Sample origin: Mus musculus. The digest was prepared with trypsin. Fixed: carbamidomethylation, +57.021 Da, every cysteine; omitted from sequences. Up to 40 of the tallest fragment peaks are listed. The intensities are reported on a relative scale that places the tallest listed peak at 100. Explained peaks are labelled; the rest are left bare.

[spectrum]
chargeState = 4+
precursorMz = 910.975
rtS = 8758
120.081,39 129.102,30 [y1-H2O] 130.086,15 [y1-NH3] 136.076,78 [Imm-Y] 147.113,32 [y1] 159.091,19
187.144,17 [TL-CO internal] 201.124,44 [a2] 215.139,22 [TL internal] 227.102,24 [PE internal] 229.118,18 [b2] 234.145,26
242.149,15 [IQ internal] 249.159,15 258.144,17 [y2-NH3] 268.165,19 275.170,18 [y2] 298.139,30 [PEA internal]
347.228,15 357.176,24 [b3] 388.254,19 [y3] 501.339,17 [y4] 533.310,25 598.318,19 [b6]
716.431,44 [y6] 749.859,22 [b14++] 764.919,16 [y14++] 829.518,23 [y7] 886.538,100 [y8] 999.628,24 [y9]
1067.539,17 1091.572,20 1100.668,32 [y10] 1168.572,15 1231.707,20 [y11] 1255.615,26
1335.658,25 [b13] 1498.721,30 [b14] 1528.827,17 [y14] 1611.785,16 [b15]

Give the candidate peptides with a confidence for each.
DIQAGLLASHVDDYLATLESPEAMTLGLSQLLQK (99%)

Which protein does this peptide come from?
Zinc transporter ZIP4 (Slc39a4, Q78IQ7), residues 112 to 145.

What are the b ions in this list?
b2, b3, b6, b13, b14 and b15.